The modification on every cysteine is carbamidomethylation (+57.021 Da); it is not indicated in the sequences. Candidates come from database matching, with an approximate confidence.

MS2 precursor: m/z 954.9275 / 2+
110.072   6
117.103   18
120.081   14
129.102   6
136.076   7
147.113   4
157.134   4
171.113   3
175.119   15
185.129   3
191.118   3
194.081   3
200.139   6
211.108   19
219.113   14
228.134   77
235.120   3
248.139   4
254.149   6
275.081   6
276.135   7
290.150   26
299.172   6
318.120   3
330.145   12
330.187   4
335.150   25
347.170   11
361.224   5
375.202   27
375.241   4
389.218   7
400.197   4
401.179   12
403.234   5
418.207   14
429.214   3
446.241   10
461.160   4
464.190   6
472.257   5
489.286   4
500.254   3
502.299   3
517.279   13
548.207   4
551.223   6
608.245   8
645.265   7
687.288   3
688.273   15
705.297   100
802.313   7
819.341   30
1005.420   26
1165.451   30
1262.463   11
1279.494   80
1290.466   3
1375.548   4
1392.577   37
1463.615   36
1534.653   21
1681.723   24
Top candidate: VQFAAINCWNPGSECR
Match confidence: 99%
Could also be: n/a
Monoisotopic mass: 1907.8407 Da
Cleavages seen: 14 of 15
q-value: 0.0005
Order not fixed by the main ion series: V1-Q2
Explained peaks: [(120.081, "imm(F)"), (157.134, "internal AI-CO"), (175.119, "y1"), (185.129, "internal AI"), (191.118, "internal FA-CO"), (200.139, "a2"), (211.108, "b2-NH3"), (219.113, "internal FA"), (228.134, "b2"), (248.139, "internal QF-CO"), (275.081, "internal NC"), (276.135, "internal QF"), (290.150, "internal FAA"), (299.172, "internal AIN"), (318.120, "y2-NH3"), (335.150, "y2"), (347.170, "internal QFA"), (375.202, "b3"), (403.234, "internal FAAI"), (418.207, "internal QFAA"), (429.214, "b4-NH3"), (446.241, "b4"), (461.160, "internal NCW"), (464.190, "y3"), (500.254, "b5-NH3"), (517.279, "b5"), (551.223, "y4"), (608.245, "y5"), (687.288, "y6-H2O"), (688.273, "y6-NH3"), (705.297, "y6"), (802.313, "y7-NH3"), (819.341, "y7"), (1005.420, "y8"), (1165.451, "y9"), (1262.463, "y10-NH3"), (1279.494, "y10"), (1375.548, "y11-NH3"), (1392.577, "y11"), (1463.615, "y12"), (1534.653, "y13"), (1681.723, "y14")]

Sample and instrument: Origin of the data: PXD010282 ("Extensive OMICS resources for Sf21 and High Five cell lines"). The study's record names Spodoptera frugiperda and Trichoplusia ni. The sample: strain: Sf21; material: cells; extract: tryptic peptides, high pH reversed-phase prefractionated; method: MaxQuant Andromeda peak list, HCD FTMS. enzyme=trypsin. Where isotope peaks gave a fragment's charge, it was converted to its singly charged m/z.